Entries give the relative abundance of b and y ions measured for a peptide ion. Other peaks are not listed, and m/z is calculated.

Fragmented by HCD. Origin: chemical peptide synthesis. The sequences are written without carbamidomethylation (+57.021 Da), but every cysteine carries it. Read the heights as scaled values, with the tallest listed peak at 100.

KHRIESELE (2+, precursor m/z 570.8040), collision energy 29
148.060 97 y1+
261.145 21 y2+
440.735 30 b7++
497.277 100 b8++
506.757 24 y8++
875.447 11 y7+
880.464 14 b7+
993.548 13 b8+

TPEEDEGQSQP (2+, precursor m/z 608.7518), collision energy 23
116.071 100 y1+
244.129 10 y2+
701.262 19 b6+
758.284 14 b7+
886.342 55 b8+
973.375 14 b9+
1101.433 79 b10+

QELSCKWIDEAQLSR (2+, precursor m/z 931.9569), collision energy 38
175.119 48 y1+
258.108 25 b2+
371.193 13 b3+
503.294 8 y4+
574.331 28 y5+
703.373 51 y6+
818.400 49 y7+
931.484 100 y8+
1117.564 77 y9+
1245.659 23 y10+
1405.689 8 y11+
1492.721 18 y12+
1605.805 7 y13+

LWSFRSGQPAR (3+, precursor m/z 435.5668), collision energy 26
172.108 1 y3++
175.119 2 y1+
246.156 1 y2+
300.171 6 b2+
343.209 2 y3+
386.215 1 y7++
387.203 1 b3+
459.749 4 y8++
471.267 1 y4+
481.746 1 b8++
503.265 100 y9++
528.289 1 y5+
596.305 40 y10++
615.321 1 y6+
834.426 1 b7+
962.484 1 b8+

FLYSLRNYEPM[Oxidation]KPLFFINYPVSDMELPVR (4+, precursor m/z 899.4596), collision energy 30
175.119 24 y1+
261.160 24 b2+
371.240 57 y3+
484.324 29 y4+
571.797 14 y10++
593.798 9 b9++
613.367 19 y5+
653.329 6 y11++
744.407 14 y6+
780.440 9 b6+
828.416 4 b13++
859.434 11 y7+
894.483 13 b7+
946.466 45 y8+
1045.535 16 y9+
1057.547 19 b8+
1088.569 13 b17++
1142.587 56 y10+
1145.590 13 b18++
1186.589 100 b9+
1205.121 8 y20++
1305.651 6 y11+
1542.788 7 y25++

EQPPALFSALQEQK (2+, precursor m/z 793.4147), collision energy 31
147.113 2 y1+
258.108 9 b2+
275.171 2 y2+
355.161 1 b3+
404.214 1 y3+
532.273 2 y4+
616.338 5 y11++
636.335 1 b6+
645.357 2 y5+
664.864 100 y12++
716.394 1 y6+
803.426 5 y7+
950.494 8 y8+
1054.557 3 b10+
1063.578 3 y9+
1134.615 2 y10+
1182.615 1 b11+
1231.668 7 y11+
1328.721 10 y12+

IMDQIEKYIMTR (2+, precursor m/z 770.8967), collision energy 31
175.119 13 y1+
245.132 29 b2+
360.159 12 b3+
407.207 11 y3+
488.217 14 b4+
520.291 14 y4+
591.321 10 y9++
648.834 34 y10++
683.354 39 y5+
714.355 53 y11++
811.449 47 y6+
940.492 100 y7+
1053.576 40 y8+
1296.662 28 y10+